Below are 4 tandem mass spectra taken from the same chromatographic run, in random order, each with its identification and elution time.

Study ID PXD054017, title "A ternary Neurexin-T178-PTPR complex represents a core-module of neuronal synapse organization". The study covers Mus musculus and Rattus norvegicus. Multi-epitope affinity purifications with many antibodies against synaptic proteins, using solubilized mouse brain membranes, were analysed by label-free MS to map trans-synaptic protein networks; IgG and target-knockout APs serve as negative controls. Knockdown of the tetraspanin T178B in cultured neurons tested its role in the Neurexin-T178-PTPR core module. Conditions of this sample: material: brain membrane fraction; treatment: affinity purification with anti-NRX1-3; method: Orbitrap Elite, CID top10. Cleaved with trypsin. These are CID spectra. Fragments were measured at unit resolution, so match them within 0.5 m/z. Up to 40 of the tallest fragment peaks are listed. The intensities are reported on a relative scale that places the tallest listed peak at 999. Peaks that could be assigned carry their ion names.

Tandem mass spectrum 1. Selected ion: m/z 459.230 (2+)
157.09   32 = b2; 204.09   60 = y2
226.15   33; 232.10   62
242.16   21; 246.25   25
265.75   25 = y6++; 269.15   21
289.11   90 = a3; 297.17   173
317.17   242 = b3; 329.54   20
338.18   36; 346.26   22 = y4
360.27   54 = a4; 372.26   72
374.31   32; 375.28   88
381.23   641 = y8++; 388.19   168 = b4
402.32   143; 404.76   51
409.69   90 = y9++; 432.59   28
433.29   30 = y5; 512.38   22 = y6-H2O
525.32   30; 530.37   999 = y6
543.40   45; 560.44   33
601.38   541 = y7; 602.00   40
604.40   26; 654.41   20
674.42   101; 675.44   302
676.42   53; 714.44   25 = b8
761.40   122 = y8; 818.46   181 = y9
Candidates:
#1 VGC[Carbamidomethyl]APSAAGK: 0.99
tR = 12.8 min

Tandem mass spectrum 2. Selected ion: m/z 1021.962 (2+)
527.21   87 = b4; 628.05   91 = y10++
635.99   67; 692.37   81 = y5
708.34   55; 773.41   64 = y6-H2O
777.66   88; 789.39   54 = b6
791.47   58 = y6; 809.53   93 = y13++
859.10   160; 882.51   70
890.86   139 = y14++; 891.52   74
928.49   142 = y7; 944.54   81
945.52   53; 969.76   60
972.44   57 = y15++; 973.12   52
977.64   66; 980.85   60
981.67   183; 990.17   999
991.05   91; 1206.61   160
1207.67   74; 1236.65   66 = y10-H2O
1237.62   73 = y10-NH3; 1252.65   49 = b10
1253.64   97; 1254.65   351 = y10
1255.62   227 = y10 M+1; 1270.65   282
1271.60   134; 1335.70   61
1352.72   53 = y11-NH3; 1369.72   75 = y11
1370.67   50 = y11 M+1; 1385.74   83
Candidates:
#1 VYYTM[Oxidation]DPTQHVNNWMK: 0.95
tR = 48.4 min

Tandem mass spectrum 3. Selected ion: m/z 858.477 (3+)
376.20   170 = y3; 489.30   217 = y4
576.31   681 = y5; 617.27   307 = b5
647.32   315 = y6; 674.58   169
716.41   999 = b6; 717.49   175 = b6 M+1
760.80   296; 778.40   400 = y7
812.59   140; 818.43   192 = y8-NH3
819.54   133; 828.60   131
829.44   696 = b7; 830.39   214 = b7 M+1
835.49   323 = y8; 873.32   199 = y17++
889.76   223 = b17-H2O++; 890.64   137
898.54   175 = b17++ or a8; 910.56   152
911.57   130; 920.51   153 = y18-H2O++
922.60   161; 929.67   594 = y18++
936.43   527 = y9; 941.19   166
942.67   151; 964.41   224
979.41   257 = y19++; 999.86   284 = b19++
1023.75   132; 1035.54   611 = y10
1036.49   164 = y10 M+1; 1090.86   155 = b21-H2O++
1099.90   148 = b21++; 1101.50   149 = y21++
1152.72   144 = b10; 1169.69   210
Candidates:
#1 MLQMLVLPLIVSSLVTGMASLDNK: 0.99
tR = 87.8 min

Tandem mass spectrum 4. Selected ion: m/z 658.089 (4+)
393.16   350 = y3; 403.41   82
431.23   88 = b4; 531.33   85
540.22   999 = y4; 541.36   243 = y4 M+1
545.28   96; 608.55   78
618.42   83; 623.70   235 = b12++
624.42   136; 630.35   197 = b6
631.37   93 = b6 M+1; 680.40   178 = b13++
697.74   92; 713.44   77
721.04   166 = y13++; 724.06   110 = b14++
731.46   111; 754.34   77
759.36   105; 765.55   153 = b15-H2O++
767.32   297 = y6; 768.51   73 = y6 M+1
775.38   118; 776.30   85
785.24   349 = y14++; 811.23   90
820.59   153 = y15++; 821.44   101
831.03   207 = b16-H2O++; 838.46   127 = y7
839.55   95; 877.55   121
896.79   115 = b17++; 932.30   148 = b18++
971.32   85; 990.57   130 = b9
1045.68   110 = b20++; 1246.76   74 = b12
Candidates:
#1 LGFIAQSC[Carbamidomethyl]LAQGLSTMLANLFSMR: 0.99
tR = 87.1 min